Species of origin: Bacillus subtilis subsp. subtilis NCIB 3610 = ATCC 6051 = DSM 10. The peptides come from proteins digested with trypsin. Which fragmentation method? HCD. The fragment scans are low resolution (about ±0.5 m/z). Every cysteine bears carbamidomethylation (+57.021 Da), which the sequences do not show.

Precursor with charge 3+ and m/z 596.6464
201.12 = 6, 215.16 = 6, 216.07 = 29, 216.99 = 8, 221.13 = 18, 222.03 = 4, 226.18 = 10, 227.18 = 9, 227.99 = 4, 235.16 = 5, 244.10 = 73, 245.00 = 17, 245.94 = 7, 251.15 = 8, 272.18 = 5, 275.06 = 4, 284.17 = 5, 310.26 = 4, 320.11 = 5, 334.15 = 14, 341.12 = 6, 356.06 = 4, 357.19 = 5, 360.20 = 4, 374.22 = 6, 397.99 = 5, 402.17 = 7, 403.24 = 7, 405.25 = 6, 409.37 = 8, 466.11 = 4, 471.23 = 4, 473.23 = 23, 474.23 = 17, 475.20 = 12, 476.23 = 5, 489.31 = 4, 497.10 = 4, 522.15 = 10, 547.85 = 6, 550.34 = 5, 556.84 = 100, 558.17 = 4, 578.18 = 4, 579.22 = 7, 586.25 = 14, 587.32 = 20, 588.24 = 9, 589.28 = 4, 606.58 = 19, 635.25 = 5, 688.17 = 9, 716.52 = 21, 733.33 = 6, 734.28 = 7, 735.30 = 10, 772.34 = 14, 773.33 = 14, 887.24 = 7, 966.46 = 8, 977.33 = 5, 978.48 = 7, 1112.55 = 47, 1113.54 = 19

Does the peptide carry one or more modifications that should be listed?
No.

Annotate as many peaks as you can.
y3 +FSR (409.37), y4 +L (522.15), y5 +L (635.25), y6 +H (772.34), y9 +PQD (1112.55), y9²⁺ (556.84), y10²⁺ +V (606.58), y11²⁺ +Y (688.17), y12²⁺ +G (716.52), b2 +GW (244.10), b3 +I (357.19), a2 (216.07), y9 isotope (1113.54)

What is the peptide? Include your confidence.
GWIGYVPQDHLLFSR (confidence 99%)